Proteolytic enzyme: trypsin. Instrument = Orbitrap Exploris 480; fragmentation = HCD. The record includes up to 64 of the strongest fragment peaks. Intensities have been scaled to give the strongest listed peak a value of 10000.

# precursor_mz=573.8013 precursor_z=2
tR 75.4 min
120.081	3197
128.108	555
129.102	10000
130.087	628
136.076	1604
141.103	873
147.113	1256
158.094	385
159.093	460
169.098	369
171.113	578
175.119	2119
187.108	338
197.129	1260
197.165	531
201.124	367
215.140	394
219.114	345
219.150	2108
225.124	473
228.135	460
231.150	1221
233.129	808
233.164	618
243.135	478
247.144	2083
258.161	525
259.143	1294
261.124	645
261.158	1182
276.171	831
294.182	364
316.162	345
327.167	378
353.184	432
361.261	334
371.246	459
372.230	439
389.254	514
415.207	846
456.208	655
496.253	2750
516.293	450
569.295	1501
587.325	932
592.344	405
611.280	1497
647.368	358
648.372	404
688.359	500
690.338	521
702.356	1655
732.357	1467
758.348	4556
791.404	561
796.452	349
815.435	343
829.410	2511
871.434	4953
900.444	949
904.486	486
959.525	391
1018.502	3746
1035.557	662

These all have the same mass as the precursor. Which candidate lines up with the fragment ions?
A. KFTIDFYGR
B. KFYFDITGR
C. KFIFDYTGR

C - KFIFDYTGR.

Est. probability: 99%
Interpreted peaks: y7 (871.434); y6 (758.348); y8 (1018.502); F immonium (120.081); y4 (496.253); y1 (175.119); Y immonium (136.076); y5 (611.280); b2-NH3 (259.143); b2 (276.171); b2-H2O (258.161); b3 (389.254); b3-H2O (371.246); b3-NH3 (372.230); y1-NH3 (158.094); y3-NH3 (316.162); a3 (361.261)